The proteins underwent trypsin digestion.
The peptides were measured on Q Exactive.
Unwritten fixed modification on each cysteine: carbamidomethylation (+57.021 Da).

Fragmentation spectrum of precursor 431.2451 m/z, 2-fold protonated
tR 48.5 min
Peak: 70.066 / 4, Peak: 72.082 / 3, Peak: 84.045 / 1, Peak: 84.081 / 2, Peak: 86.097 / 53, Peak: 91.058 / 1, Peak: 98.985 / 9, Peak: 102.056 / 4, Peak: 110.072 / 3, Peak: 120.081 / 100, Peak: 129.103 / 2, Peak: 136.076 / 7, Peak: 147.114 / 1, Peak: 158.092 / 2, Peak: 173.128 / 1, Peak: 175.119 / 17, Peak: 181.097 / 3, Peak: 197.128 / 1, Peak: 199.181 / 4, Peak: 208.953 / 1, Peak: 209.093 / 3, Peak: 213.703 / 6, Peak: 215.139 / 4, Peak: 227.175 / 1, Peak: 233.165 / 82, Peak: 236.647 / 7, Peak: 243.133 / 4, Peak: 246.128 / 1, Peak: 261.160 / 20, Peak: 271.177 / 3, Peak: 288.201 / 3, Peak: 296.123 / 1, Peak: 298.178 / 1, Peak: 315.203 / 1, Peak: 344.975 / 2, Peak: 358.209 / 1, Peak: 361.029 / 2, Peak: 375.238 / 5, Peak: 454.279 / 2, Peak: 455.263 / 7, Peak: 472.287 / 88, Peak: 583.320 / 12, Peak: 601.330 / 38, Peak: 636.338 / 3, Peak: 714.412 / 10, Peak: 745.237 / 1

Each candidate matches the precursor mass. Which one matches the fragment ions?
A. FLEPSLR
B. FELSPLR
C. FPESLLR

FLEPSLR, candidate A. Matching b and y ions: 8 for A, 5 for B and 3 for C.

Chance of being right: 0.99
Interpreted peaks:
ion	m/z
immonium P	70.066
immonium E-H2O	84.045
immonium L/I	86.097
immonium E	102.056
immonium F	120.081
y1-NH3	158.092
y1	175.119
int(LE-CO)	215.139
a2	233.165
y4++	236.647
int(LE)	243.133
b2	261.160
y2-NH3	271.177
y2	288.201
int(PSL)	298.178
y3-NH3	358.209
y3	375.238
y4-H2O	454.279
y4-NH3	455.263
y4	472.287
y5-H2O	583.320
y5	601.330
y6	714.412